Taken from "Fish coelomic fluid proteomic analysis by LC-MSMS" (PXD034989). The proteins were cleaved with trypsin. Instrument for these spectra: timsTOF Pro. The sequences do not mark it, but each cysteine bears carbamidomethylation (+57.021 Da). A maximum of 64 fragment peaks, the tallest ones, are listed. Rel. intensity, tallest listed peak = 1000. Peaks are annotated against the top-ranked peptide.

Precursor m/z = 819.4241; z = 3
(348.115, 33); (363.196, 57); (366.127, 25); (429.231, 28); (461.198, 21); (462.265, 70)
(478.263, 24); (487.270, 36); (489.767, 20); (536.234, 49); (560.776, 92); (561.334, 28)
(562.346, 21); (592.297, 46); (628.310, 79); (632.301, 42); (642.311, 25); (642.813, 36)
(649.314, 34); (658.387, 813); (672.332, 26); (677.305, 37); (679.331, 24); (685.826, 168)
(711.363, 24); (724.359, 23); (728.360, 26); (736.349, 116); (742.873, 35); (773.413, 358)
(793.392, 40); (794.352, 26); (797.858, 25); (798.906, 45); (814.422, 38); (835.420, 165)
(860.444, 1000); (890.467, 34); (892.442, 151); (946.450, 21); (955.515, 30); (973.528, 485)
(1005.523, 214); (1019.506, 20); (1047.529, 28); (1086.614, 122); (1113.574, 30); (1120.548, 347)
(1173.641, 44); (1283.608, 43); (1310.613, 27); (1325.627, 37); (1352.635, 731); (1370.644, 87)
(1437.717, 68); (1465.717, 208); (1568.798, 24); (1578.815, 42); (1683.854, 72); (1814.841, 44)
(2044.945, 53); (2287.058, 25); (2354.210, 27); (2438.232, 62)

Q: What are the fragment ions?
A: 363.196 y3 +TSR; 462.265 y4 +V; 561.334 y5 +V; 658.387 y6 +P; 773.413 y7 +D; 860.444 y8 +S; 973.528 y9 +L; 487.270 y9^2+; 1086.614 y10 +L; 1173.641 y11 +S; 1113.574 y20^2+; 736.349 b6; 835.420 b7 +V; 892.442 b8 +G; 1005.523 b9 +I; 1120.548 b10 +D; 560.776 b10^2+; 1283.608 b11 +Y; 642.311 b11^2+; 1370.644 b12 +S; 685.826 b12^2+; 798.906 b14^2+ +LL; 1683.854 b15 +S; 1047.529 b19^2+; 955.515 y9-18; 478.263 y9-18^2+; 1352.635 b12-18; 677.305 b12-17^2+; 1465.717 b13-18; 1578.815 b14-18; 366.127 int(DYS); 429.231 int(LLSD); 642.813 b11^2+ M+1

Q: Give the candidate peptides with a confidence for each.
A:
- TEVDKYVGIDYSLLSDPVVTSR: very strong, 99%

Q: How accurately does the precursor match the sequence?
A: The m/z should be 819.4234 in theory, so the error is +0.9 ppm.